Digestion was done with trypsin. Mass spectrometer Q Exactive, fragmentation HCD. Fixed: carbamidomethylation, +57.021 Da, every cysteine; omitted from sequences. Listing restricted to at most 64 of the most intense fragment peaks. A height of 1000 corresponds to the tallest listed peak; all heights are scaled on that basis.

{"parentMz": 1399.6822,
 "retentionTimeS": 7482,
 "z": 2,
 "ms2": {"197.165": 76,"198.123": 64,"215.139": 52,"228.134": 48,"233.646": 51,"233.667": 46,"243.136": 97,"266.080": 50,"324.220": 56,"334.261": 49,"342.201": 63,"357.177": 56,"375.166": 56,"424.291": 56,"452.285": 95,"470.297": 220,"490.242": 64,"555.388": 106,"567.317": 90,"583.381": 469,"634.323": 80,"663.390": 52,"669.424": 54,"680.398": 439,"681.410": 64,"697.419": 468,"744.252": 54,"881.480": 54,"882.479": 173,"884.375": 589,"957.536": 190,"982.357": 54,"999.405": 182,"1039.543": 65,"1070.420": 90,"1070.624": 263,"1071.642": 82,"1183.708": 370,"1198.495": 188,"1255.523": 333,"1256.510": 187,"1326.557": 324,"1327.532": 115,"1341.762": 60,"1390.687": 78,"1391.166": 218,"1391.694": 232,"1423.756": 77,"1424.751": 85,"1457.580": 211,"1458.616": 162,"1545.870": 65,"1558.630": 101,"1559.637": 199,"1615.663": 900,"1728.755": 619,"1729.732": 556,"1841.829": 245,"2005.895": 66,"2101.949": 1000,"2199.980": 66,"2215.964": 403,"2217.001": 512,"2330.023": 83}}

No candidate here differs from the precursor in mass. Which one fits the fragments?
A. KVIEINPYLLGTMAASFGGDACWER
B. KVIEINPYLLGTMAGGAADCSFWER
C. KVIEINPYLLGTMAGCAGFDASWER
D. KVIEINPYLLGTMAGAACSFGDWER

Option B: KVIEINPYLLGTMAGGAADCSFWER.

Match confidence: high
Peak annotations:
2101.949  y19
1615.663  y15
1728.755  y16
884.375  y6
583.381  b5
697.419  b6
680.398  b6-NH3
2215.964  y20
1183.708  b10
1255.523  y11
1326.557  y12
1070.624  b9
1841.829  y17
470.297  b4
1391.166  prec-NH3++
1457.580  y13
957.536  b8
1198.495  y10
999.405  y7
555.388  a5
1558.630  y14
243.136  int. IE
452.285  b4-H2O
1070.420  y8
1390.687  prec-H2O++
490.242  y3
342.201  int. VIE
1341.762  b12
375.166  int. NPY
357.177  int. EIN
982.357  y7-NH3
215.139  int. IE-CO
228.134  int. IN